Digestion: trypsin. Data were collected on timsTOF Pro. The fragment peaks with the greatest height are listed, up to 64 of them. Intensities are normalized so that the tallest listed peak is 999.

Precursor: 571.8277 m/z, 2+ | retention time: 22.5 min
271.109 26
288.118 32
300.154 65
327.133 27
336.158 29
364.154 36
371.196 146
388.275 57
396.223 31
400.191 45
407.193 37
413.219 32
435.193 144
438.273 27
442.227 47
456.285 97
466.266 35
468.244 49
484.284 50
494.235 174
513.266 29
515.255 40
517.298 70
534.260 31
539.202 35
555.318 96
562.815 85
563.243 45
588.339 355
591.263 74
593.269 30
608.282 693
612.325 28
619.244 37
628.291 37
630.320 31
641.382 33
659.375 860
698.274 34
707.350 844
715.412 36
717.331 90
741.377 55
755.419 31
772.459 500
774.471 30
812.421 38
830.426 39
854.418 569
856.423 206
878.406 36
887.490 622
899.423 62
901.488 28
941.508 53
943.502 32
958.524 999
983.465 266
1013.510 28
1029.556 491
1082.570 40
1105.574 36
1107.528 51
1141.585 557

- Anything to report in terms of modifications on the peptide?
  No, nothing to report.

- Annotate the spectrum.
  517.30 y5; 588.34 y6; 659.38 y7; 772.46 y8; 887.49 y9; 958.52 y10; 1029.56 y11; 371.20 b4; 484.28 b5; 555.32 b6; 812.42 b9; 941.51 y10-NH3; 466.27 b5-H2O; 456.29 a5; 562.82 precursor-H2O^2

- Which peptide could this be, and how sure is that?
  LAADLAAEGIAK
Probability: 99%
Likely also present: ASEFVNFDGR, charge 2, m/z 571.27; its peaks: 435.19 b4; 534.26 b5; 608.28 y5; 707.35 y6; 854.42 y7; 983.47 y8